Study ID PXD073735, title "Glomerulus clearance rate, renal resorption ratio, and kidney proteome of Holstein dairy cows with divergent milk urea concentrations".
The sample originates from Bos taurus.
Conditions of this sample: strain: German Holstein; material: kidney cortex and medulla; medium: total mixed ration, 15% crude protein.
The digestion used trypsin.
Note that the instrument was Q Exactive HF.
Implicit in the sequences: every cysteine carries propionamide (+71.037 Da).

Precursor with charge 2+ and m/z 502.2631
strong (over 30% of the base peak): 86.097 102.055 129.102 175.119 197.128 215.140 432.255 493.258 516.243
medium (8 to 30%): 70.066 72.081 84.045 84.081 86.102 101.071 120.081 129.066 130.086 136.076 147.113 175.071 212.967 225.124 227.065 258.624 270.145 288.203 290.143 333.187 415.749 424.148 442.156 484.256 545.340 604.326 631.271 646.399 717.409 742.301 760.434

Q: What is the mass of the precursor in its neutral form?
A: In daltons, 1002.512, from (m/z − 1.00728) × 2.

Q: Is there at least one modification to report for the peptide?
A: The answer is no.

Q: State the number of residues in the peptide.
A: 9 amino acid residues.

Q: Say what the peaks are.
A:
ion	m/z
Imm-V	72.081
Imm-Q-NH3	84.045
Imm-L/I	86.097
a1	101.071
y1	175.119
b2-NH3	227.065
y3	333.187
y4	432.255
b4-NH3	442.156
p-H2O++	493.258
y5	545.340
y6	646.399
y7	760.434

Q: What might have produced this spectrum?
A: QDNTLVASR [almost certain, 99%]